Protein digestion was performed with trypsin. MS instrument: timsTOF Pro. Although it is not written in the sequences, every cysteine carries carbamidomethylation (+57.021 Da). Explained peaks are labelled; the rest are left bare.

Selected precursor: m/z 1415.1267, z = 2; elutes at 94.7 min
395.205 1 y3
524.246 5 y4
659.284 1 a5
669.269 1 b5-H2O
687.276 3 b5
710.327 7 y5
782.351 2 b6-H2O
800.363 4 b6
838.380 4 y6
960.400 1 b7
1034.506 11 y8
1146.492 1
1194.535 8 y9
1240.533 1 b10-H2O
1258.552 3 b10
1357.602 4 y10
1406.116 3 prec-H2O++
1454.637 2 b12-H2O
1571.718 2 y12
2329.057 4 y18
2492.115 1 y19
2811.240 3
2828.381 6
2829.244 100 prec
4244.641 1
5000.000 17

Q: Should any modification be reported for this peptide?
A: No reportable modification.

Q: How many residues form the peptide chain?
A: A total of 22 residues.

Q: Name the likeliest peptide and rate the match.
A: SSYYWLCNALDVYCPVQWEYGR
Match probability: 0.99

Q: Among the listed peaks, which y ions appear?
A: y3, y4, y5, y6, y8, y9, y10, y12, y18 and y19.

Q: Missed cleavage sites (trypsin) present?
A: No missed sites.

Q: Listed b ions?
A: b5, b6, b7 and b10.

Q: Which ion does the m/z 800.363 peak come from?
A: The ion b6 gives the peak at m/z 800.363; it corresponds to the first 6 residues (SSYYWL), charge 1+.